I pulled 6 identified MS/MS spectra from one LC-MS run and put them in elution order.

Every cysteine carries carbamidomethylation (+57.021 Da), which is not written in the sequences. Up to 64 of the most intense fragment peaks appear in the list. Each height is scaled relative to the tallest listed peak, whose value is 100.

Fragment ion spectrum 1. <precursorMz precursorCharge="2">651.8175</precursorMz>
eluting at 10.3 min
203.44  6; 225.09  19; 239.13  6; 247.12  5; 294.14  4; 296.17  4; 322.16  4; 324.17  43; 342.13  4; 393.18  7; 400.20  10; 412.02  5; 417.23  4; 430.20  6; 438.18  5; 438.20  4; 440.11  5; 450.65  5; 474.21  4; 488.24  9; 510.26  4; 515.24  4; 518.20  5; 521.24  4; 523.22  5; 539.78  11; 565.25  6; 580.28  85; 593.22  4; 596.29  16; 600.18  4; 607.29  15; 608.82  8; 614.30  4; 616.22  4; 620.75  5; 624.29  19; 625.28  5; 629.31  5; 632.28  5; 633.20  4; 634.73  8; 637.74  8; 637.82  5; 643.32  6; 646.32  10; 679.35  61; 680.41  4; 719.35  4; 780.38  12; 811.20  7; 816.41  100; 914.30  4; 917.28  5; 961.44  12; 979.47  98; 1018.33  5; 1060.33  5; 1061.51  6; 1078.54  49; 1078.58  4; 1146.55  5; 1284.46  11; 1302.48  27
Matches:
1) SHVYHVGFSNR (confident)
Annotation: 225.09 b2; 324.17 b3; 400.20 y7-NH3++; 539.78 y9++; 580.28 y5; 596.29 a5; 624.29 b5; 679.35 y6; 780.38 b7; 816.41 y7; 961.44 y8-H2O; 979.47 y8; 1061.51 y9-NH3; 1078.54 y9

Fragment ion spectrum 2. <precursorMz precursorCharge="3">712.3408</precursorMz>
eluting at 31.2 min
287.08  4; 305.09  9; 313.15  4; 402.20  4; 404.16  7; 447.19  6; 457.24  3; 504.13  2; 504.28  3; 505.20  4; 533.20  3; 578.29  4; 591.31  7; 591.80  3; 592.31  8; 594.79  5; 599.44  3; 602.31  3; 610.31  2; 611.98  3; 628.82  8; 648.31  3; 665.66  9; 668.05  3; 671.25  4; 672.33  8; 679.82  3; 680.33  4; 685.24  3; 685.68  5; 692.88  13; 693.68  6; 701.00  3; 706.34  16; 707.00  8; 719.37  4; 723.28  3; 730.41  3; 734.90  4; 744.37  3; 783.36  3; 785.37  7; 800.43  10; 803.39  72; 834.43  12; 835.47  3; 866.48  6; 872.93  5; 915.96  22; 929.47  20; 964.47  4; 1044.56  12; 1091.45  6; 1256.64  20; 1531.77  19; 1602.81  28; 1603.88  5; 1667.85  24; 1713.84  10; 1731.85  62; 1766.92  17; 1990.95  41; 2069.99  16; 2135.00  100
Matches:
1) GSCVEAM(ox)KPDIKPDSLSER (confident)
Annotation: 287.08 b3-H2O; 305.09 b3; 402.20 y7++; 404.16 b4; 447.19 VEAM(ox) internal; 457.24 y8-H2O++; 504.28 y4; 533.20 b5; 591.31 y5; 628.82 y11++; 692.88 y12++; 706.34 y6; 785.37 y7-H2O; 803.39 y7; 915.96 y16++; 1044.56 y9; 1091.45 b10; 1256.64 y11; 1531.77 y13; 1602.81 y14; 1667.85 y15-CH4SO; 1713.84 y15-H2O; 1731.85 y15; 1766.92 y16-CH4SO; 1990.95 y17; 2135.00 precursor

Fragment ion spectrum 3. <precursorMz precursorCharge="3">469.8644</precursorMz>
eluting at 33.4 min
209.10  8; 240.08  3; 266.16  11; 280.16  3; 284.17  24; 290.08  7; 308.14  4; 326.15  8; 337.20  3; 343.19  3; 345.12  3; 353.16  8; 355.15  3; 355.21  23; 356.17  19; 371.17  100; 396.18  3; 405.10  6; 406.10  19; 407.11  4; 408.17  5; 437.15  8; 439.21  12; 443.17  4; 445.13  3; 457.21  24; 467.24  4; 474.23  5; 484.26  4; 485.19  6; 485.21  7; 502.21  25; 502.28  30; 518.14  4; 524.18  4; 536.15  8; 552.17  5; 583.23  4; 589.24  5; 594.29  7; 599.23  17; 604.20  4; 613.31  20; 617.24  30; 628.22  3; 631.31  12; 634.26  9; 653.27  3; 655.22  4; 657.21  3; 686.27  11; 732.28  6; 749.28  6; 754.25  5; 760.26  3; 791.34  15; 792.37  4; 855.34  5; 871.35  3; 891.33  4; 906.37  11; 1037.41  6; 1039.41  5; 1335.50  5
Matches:
1) CPLMDCEFAHK (confident)
Annotation: 209.10 AH internal; 240.08 b2-H2O; 266.16 y2-H2O; 284.17 y2; 290.08 CE internal; 337.20 y3-H2O; 353.16 b3-H2O; 355.21 y3; 356.17 FAH internal; 371.17 b3; 405.10 DCE internal; 437.15 CEF internal; 457.21 PLMD internal; 484.26 y4-H2O; 485.21 EFAH internal; 502.21 b4; 502.28 y4; 536.15 MDCE internal; 552.17 DCEF internal; 589.24 a5; 599.23 b5-H2O; 613.31 y5-H2O; 617.24 b5; 631.31 y5; 791.34 y6; 906.37 y7; 1037.41 y8

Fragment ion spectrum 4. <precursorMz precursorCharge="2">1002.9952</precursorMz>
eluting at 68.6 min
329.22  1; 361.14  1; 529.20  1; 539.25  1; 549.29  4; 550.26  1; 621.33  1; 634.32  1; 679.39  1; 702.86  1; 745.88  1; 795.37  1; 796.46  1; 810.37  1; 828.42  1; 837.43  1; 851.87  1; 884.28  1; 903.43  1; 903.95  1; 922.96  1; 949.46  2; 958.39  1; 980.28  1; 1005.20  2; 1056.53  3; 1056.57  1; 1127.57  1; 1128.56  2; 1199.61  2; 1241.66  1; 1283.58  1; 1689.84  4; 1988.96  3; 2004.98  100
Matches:
1) SLDAGASYLAHLQEISDSK (fairly confident)
Annotation: 549.29 y5; 745.88 y13++; 949.46 b10; 1056.53 y9; 1127.57 y10; 1199.61 b12; 1689.84 y16; 2004.98 precursor

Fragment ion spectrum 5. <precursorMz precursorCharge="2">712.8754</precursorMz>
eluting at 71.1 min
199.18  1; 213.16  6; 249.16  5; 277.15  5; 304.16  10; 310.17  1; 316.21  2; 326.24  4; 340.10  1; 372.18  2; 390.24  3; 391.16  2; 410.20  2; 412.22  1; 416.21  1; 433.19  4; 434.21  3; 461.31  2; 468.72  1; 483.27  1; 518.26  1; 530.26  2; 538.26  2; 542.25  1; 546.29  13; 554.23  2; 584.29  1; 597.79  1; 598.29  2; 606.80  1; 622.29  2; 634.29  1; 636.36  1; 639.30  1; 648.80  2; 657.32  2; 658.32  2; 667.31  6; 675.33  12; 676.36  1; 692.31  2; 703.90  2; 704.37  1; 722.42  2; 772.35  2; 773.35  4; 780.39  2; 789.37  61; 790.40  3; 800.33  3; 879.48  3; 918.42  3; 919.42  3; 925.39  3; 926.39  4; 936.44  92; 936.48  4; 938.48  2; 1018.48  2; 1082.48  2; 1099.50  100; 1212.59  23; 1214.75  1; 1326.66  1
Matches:
1) VLLYFNEIEER (confident)
Annotation: 213.16 b2; 249.16 LY-CO internal; 277.15 LY internal; 304.16 y2; 326.24 b3; 372.18 EIE internal; 391.16 FNE internal; 468.72 y7++; 546.29 y4; 554.23 YFNE internal; 597.79 y9-H2O++; 598.29 y9-NH3++; 606.80 y9++; 657.32 y5-H2O; 675.33 y5; 704.37 precursor-NH3++; 772.35 y6-NH3; 789.37 y6; 918.42 y7-H2O; 919.42 y7-NH3; 936.44 y7; 1082.48 y8-NH3; 1099.50 y8; 1212.59 y9

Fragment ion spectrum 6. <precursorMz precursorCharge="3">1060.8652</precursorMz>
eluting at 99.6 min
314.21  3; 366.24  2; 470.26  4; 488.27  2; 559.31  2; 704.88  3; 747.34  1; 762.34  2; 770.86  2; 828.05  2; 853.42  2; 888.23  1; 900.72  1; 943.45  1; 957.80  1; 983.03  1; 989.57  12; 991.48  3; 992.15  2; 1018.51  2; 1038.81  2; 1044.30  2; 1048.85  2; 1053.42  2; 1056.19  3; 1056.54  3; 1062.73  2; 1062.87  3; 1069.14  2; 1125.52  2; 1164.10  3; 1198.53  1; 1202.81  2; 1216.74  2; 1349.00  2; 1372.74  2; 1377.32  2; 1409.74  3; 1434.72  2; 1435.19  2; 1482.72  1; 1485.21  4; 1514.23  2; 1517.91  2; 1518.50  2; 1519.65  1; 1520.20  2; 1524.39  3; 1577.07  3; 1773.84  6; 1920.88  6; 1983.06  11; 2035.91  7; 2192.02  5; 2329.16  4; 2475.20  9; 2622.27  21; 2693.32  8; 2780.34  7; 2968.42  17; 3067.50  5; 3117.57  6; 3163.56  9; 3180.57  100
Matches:
1) LVTSSAFM(ox)CNAPIHEVFDGVGVMVTELLK (fairly confident)
Annotation: 314.21 b3; 470.26 b5-H2O; 488.27 b5; 559.31 b6; 853.42 b8; 983.03 y18-H2O++; 989.57 y9; 1198.53 b11; 1773.84 b16; 1920.88 b17; 1983.06 y18; 2035.91 b18; 2192.02 b20; 2475.20 y22; 2622.27 y23; 2693.32 y24; 2780.34 y25; 2968.42 y27; 3067.50 y28; 3180.57 precursor

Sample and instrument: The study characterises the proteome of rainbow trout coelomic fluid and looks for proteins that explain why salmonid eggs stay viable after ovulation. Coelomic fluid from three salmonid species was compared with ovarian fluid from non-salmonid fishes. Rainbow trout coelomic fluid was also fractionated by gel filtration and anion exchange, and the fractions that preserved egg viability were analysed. The sample was digested using trypsin. Mass spectrometer: timsTOF Pro.